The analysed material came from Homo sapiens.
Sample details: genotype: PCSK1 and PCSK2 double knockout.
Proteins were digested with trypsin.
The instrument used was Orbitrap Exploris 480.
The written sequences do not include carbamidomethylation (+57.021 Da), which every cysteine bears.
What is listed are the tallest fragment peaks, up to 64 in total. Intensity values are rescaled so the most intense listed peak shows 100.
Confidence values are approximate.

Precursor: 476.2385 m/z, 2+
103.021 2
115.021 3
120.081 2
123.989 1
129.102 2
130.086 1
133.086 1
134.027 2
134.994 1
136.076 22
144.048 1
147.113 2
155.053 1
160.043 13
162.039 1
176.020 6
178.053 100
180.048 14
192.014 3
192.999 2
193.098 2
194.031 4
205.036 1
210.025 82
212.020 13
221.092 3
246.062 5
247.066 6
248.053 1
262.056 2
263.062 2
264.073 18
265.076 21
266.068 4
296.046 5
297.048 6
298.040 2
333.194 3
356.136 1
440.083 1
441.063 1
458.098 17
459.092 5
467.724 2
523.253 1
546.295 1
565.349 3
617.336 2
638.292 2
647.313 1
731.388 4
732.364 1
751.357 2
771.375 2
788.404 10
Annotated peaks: 129.10 is y1-H2O | 130.09 is y1-NH3 | 136.08 is imm Y | 147.11 is y1 | 193.10 is a2 | 221.09 is b2 | 333.19 is y2 | 467.72 is precursor-NH3^2 | 546.30 is y4 | 617.34 is y5 | 731.39 is y6 | 771.38 is y7-NH3 | 788.40 is y7
Candidates:
1. YGNANVWK	strong, 90%
Intensity explained: 14%
Bond coverage: 6 of 7
Order not fixed by the main ion series: N5-V6